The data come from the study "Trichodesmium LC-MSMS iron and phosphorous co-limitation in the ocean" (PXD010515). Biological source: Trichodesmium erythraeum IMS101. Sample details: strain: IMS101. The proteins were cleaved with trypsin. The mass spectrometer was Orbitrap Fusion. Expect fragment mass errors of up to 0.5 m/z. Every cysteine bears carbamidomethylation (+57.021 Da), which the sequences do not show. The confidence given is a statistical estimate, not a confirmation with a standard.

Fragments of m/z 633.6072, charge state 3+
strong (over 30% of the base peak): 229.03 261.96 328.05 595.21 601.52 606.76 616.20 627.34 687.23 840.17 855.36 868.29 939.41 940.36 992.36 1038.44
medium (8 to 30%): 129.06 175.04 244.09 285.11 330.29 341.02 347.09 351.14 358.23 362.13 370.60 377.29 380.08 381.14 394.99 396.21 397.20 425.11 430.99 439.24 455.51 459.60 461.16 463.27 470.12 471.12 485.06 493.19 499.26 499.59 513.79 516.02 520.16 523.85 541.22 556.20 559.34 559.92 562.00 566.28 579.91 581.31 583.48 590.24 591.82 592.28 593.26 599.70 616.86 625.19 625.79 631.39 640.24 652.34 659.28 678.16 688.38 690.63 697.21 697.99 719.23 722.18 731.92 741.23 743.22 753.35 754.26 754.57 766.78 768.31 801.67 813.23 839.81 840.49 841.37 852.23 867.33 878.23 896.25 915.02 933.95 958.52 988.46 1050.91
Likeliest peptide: NM(+15.99)GTSPDELANQDYEAK
Estimated confidence: fairly confident
Modified residues: oxidation on M2 | Molecular formula: C77H119N21O33S | Mass error: -0.1 ppm | Bond coverage: 6 of 16 | Stretches of unproven order: N1-M2, G3-D7, E8-A10, D13-Y14, E15-K17
Fragment assignments: 244.09 (b2-H2O+), 261.96 (b2+), 347.09 (y3+), 625.19 (y5+), 719.23 (b7+), 753.35 (y6+), 867.33 (y7+)